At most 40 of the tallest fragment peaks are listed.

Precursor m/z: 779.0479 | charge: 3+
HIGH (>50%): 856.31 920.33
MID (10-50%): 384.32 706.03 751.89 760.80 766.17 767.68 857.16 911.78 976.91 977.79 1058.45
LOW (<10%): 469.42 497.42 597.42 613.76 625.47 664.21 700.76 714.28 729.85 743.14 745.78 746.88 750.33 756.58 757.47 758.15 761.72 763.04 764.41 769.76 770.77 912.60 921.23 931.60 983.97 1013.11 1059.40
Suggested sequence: GYYIQPTIFSDVKDDM[Oxidation]AISR, 90%
PTMs: oxidation on M16
Calculated mass: 2334.1202 Da
Bond coverage: 5 of 19
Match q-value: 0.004
Observed mass: 2334.122 Da
Ions assigned: 384.32: b(3), 497.42: b(4), 625.47: b(5), 700.76: y(12)(2+), 706.03: y(18)(3+), 856.31: y(15)(2+), 920.33: y(16)(2+), 976.91: y(17)(2+), 1058.45: y(18)(2+)

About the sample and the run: Sample organism: Selaginella moellendorffii. Conditions of this sample: run type: fraction series; material: green tissue; extract: native protein extract, size exclusion chromatography; fraction: SEC fraction 03. The proteins were cleaved with trypsin. The instrument used was Orbitrap Fusion Lumos. Fragment tolerance: 0.5 m/z.